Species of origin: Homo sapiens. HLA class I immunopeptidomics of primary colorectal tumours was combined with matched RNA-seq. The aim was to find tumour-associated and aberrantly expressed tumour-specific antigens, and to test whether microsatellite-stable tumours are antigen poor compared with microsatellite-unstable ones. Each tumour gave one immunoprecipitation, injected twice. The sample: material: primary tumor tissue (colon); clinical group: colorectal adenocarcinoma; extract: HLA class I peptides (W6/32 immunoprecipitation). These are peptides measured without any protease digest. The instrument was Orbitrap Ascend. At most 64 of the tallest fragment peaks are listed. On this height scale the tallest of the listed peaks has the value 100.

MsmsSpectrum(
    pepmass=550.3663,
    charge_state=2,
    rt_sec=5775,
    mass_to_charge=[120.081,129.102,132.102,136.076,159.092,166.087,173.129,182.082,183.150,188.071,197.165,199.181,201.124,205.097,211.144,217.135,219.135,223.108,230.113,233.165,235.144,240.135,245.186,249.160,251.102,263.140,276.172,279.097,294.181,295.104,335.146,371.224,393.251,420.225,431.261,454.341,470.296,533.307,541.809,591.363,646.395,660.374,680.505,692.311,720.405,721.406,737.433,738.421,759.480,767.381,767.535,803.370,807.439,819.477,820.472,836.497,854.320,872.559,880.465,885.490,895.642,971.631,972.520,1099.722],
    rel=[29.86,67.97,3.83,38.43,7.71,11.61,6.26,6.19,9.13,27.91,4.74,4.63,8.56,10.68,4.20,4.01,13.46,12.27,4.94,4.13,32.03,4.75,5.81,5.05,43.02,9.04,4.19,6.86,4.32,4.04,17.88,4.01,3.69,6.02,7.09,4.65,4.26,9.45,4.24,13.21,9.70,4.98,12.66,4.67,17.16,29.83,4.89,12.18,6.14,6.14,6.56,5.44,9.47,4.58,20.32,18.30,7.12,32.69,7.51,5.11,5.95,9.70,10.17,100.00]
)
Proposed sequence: KVLLILSKW [99%]
Modifications: none
Elemental formula: C55H94N12O11
Matched intensity: 27%
Backbone bonds with an ion: 8 of 8
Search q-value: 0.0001
Protein match: Ectopic P granules protein 5 homolog (EPG5, Q9HCE0)
Species: Homo sapiens
Measured neutral mass: 1098.718 Da
Residues whose order the peaks leave open: none
Explained peaks:
1099.72,prec
872.56,y7
680.51,b6
205.10,y1
646.40,y5
971.63,y8
533.31,y4
159.09,immonium W
767.54,b7
759.48,y6
420.23,y3
895.64,b8
454.34,b4
211.14,b2-NH3
Probably co-isolated: KSFPSIFKF (2+), giving y1 166.09, y2 294.18, b6 660.37, y6 738.42, b7 807.44, y7 885.49, y8 972.52